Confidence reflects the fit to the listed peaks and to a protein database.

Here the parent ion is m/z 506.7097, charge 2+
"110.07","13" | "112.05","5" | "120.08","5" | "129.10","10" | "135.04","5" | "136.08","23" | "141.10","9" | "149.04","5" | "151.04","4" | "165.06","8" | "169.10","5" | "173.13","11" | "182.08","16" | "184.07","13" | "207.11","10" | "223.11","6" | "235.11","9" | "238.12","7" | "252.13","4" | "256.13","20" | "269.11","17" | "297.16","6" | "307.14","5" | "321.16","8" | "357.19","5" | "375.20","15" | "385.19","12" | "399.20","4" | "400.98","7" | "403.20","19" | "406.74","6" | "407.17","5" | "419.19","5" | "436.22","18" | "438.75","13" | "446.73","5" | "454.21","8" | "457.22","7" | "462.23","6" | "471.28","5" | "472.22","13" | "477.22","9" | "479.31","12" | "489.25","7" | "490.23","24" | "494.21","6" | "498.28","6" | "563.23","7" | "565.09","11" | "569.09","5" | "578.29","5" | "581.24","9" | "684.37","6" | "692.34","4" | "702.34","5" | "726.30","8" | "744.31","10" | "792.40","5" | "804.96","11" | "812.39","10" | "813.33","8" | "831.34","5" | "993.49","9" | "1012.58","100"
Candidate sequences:
1. NHGQGSYSY, probability 0.99
Formula: C43H57N13O16
Mass error: +0.2 ppm
Share of listed intensity explained: 19%
Bonds covered: 4 of 8
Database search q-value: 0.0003
Protein match: Interleukin enhancer-binding factor 3 (ILF3, Q12906)
Position in protein: 778-786
Peak annotations: 182.08 [y1], 269.11 [y2], 494.21 [b5], 581.24 [b6], 744.31 [b7], 831.34 [b8], 563.23 [b6-H2O], 726.30 [b7-H2O], 813.33 [b8-H2O], 407.17 [b8-H2O^2+], 110.07 [Imm-H], 136.08 [Imm-Y]

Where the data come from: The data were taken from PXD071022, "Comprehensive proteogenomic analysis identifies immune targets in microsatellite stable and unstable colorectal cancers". The sample originates from Homo sapiens. Sample conditions: material: primary tumor tissue (colon); clinical group: colorectal adenocarcinoma; extract: HLA class I peptides (W6/32 immunoprecipitation). Peptides analyzed as is, no protease digest. Instrument for these spectra: Orbitrap Ascend.